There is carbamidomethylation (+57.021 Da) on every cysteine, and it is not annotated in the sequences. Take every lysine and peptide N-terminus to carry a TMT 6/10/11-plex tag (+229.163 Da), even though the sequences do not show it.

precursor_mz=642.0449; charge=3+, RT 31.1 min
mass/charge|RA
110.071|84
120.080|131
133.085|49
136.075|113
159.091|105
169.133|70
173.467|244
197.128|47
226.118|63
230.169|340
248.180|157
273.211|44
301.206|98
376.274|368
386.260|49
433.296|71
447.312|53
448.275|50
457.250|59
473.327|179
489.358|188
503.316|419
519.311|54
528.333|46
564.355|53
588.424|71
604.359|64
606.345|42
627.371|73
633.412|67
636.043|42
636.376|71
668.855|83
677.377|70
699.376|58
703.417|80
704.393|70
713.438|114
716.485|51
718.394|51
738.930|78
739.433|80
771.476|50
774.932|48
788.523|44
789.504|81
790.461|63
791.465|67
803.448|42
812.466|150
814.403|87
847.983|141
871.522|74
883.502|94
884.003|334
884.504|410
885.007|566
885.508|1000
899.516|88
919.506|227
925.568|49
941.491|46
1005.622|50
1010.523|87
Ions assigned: -
Ranking: unassigned
Measured neutral mass: 1923.113 Da

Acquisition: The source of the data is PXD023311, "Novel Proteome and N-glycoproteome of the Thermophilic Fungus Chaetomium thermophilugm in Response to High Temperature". This sample is of Thermochaetoides thermophila origin. Recorded for this sample: strain: CGMCC 3.17990; material: mycelium; medium: CCM medium; time: 3 days growth; temperature: 30, 50 and 55 °C mixed in one TMT set; fraction: 17. Protein cleavage by trypsin. Tandem mass spectra were obtained on Q Exactive Plus by means of HCD fragmentation.